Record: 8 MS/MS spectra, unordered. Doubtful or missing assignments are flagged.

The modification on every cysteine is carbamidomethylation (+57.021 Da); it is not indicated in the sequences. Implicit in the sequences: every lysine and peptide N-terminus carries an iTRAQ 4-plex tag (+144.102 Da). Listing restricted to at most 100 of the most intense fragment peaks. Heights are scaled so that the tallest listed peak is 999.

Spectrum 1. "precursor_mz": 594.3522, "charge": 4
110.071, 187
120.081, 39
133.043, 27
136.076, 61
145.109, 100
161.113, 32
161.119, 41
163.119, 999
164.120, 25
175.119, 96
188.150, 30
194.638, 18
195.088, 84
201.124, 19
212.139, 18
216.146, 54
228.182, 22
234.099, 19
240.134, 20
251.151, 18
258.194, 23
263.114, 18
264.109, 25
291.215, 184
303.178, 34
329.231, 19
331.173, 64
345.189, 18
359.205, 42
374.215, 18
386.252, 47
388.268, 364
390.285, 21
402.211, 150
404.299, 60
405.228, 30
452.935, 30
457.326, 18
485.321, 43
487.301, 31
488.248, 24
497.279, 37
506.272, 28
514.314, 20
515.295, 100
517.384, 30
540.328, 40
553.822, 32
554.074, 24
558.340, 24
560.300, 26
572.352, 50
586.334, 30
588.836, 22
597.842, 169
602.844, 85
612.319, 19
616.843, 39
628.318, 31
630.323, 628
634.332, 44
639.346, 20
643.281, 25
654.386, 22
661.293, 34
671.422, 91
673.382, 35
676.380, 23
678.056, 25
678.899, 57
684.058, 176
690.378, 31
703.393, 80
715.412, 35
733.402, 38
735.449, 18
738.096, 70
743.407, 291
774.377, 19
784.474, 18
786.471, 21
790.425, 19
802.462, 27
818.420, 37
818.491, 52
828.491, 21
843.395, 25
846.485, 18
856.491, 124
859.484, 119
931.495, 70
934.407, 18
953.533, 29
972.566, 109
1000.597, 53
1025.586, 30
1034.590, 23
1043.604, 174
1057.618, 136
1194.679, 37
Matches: no peptide assigned

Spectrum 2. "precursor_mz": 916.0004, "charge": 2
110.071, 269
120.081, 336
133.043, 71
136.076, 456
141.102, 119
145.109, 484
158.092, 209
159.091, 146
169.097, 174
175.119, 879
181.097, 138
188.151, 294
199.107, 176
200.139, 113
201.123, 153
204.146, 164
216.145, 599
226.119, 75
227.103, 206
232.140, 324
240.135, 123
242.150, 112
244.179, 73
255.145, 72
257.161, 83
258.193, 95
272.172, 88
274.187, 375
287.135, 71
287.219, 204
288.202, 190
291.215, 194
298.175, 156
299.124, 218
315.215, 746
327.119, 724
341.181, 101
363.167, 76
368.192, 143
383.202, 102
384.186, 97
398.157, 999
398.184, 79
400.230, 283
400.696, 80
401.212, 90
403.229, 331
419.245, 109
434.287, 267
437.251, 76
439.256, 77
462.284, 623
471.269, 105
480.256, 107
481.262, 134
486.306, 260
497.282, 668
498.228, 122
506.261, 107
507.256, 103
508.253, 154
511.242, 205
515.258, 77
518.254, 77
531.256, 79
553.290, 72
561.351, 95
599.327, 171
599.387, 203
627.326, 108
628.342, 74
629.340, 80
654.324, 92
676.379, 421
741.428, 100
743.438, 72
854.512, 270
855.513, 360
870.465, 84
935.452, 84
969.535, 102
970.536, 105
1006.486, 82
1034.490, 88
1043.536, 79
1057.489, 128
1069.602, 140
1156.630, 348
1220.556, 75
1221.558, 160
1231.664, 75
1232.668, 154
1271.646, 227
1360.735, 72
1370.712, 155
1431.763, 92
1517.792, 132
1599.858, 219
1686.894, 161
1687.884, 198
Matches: none found

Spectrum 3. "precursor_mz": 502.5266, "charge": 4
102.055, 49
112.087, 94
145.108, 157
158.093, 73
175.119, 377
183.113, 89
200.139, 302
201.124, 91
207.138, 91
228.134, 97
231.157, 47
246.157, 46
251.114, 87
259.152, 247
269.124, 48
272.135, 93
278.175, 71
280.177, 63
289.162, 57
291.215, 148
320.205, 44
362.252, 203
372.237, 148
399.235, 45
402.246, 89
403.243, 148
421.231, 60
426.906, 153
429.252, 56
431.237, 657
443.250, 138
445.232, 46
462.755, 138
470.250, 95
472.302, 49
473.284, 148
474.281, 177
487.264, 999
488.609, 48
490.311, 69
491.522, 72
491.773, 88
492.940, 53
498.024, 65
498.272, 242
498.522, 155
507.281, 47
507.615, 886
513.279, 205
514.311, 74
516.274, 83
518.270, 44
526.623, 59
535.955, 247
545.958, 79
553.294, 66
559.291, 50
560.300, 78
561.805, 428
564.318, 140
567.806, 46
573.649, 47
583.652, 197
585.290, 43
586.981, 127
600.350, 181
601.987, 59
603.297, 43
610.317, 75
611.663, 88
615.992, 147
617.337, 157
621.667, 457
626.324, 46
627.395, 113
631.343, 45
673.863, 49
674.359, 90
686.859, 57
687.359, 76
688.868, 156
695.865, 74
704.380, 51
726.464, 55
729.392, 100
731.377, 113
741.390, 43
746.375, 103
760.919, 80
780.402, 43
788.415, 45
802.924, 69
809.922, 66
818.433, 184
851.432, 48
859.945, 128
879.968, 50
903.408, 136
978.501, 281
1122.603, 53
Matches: no confident match

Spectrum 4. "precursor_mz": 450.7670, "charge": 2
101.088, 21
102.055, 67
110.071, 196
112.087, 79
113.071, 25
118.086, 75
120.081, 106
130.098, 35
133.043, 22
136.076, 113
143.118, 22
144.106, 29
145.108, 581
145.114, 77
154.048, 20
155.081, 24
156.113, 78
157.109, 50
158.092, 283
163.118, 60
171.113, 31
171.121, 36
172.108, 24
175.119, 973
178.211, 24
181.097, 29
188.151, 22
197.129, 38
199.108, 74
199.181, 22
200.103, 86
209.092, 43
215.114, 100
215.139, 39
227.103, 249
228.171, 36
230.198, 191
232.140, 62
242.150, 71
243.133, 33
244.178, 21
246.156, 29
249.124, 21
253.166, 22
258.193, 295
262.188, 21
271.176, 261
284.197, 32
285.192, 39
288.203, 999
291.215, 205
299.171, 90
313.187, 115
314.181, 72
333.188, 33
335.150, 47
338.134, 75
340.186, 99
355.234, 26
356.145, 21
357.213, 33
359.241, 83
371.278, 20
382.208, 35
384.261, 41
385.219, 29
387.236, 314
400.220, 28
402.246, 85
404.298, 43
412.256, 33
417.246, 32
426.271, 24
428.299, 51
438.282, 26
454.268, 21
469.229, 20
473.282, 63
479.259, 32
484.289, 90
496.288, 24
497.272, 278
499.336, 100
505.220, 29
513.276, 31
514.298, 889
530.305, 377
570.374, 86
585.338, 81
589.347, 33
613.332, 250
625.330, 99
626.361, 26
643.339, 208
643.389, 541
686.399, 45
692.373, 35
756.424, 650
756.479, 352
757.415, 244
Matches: no peptide assigned

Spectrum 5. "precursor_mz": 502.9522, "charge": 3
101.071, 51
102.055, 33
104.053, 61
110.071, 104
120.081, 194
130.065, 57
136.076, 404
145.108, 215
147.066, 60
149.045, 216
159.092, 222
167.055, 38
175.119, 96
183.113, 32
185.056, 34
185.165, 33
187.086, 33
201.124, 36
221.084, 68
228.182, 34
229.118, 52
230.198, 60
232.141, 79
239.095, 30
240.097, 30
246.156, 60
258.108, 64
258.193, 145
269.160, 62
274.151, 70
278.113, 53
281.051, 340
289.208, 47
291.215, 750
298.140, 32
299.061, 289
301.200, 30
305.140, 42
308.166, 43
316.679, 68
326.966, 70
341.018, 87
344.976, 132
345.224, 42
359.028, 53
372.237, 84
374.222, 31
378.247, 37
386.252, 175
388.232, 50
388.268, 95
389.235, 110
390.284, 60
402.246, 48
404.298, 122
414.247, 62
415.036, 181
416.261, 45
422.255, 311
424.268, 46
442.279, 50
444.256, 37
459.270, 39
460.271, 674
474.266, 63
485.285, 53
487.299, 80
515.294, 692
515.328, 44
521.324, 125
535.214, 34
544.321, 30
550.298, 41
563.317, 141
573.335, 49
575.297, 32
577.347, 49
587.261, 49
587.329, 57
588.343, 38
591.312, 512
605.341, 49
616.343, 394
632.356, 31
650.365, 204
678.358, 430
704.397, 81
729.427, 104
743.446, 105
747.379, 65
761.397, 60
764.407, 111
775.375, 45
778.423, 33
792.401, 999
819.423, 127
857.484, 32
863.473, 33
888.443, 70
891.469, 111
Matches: unassigned

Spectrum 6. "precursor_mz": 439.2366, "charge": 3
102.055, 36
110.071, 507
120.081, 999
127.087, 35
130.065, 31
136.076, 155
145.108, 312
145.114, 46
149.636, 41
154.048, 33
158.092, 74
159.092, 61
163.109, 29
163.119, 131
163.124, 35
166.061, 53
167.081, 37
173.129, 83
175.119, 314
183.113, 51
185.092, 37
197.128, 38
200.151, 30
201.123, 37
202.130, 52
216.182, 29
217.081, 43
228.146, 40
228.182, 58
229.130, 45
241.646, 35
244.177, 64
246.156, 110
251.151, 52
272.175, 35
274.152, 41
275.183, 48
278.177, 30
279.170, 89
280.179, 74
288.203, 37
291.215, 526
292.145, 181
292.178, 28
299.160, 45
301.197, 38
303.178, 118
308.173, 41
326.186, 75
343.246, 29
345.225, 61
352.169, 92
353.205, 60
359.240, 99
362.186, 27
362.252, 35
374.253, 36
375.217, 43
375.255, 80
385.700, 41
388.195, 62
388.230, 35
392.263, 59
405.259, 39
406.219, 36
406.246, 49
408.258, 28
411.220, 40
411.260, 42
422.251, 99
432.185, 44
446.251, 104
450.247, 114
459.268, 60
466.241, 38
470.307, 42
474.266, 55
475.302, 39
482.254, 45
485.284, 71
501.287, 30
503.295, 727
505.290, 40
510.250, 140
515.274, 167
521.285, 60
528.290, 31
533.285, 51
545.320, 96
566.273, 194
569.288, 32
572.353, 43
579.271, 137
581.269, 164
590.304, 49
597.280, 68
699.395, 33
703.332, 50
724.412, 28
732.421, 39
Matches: not identified

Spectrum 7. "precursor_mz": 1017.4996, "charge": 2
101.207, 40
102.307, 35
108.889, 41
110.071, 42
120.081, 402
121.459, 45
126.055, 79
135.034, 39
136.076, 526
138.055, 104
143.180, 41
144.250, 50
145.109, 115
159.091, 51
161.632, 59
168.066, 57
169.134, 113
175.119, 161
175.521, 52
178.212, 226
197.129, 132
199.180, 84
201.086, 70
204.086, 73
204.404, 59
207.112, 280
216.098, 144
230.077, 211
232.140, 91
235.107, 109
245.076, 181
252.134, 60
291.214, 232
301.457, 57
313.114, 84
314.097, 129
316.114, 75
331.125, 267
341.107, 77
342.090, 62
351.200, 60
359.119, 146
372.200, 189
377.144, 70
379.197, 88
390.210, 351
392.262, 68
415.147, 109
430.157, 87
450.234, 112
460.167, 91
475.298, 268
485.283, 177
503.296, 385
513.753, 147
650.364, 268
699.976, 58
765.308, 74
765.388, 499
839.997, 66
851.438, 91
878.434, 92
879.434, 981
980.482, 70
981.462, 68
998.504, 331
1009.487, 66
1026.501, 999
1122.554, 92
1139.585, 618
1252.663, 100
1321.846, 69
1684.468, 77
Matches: none found

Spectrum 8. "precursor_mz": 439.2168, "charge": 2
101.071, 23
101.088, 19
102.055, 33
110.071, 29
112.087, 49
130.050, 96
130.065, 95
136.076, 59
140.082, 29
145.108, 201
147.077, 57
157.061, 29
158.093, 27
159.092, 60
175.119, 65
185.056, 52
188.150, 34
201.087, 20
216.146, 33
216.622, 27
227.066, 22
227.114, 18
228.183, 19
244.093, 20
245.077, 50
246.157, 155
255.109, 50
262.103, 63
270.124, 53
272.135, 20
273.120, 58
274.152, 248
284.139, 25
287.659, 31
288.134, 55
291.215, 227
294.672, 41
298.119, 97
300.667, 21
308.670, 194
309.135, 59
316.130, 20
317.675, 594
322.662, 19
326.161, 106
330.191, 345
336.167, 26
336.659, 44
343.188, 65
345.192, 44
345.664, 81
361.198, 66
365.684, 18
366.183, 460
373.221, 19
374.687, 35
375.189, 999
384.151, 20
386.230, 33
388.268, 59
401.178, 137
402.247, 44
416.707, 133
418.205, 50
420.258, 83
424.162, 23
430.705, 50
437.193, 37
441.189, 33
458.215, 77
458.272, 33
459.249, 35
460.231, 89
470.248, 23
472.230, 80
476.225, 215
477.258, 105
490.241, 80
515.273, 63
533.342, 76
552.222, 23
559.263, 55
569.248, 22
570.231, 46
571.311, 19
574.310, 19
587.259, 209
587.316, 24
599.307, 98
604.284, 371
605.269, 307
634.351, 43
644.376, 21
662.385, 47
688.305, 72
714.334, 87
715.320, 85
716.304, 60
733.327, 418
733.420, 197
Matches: unknown

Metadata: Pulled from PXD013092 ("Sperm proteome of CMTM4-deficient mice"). The sample material stems from Mus musculus. The sample: material: sperm; itraq mix: Cmtm4 knockout and wild type. The proteins were cleaved with trypsin. Note that the instrument was Q Exactive.